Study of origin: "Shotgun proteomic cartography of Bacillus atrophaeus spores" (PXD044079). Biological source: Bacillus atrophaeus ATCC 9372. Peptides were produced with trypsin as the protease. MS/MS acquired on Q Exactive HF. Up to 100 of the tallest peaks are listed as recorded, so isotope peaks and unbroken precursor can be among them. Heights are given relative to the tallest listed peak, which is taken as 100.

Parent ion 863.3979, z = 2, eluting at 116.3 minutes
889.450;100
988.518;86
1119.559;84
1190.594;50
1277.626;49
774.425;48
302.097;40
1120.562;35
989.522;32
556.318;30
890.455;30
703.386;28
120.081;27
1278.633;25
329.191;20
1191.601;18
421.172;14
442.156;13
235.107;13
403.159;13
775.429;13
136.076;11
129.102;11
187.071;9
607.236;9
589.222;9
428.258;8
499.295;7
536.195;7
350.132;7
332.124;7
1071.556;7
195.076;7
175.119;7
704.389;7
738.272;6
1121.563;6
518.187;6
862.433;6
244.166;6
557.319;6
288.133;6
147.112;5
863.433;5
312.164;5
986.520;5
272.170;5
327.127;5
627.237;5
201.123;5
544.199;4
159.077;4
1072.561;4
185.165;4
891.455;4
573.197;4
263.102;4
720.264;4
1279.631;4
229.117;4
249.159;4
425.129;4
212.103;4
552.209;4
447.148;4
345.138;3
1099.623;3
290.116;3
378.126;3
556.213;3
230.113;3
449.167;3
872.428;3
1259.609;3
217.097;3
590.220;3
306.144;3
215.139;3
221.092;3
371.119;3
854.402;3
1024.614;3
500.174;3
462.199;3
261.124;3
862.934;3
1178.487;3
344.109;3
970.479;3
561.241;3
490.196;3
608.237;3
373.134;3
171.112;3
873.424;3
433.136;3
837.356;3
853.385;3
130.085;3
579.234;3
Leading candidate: ADDFSAMVDAFGAVGPR
Reliability: very high
Competing matches: none
Modified residues: none; Elemental formula: C75H112N20O25S; Calculated mass: 1724.7828 Da; Share of listed intensity explained: 81%; Backbone bonds with an ion: 15 of 16; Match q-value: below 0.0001; Source protein: Fatty acid beta-hydroxylating cytochrome P450 (BATR1942_19655, A0ABN3ZH56); Observed mass: 1724.781 Da; Residues whose order the peaks leave open: A1-D2
Assignments:
175.12 y_1
272.17 y_2
329.19 y_3
428.26 y_4
499.30 y_5
556.32 y_6
703.39 y_7
774.43 y_8
889.45 y_9
988.52 y_10
1119.56 y_11
1190.59 y_12
1277.63 y_13
187.07 b_2
302.10 b_3
449.17 b_4
536.20 b_5
607.24 b_6
738.27 b_7
312.16 y_3-NH3
872.43 y_9-NH3
1259.61 y_13-H2O
518.19 b_5-H2O
589.22 b_6-H2O
720.26 b_7-H2O
159.08 a_2
421.17 a_4
854.40 precursor-H2O^2
171.11 AV internal
217.10 FS-H2O internal
235.11 FS internal
263.10 DF internal
288.13 FSA-H2O internal
290.12 SAM internal
306.14 FSA internal
332.12 DFS-H2O internal
350.13 DFS internal
378.13 DDF internal
120.08 imm. F
557.32 y_6 isotope
590.22 b_6-H2O isotope
608.24 b_6 isotope
704.39 y_7 isotope
775.43 y_8 isotope
873.42 y_9-NH3 isotope
890.46 y_9 isotope
891.46 y_9 2nd isotope
989.52 y_10 isotope
1120.56 y_11 isotope
1121.56 y_11 2nd isotope
1191.60 y_12 isotope
1278.63 y_13 isotope
1279.63 y_13 2nd isotope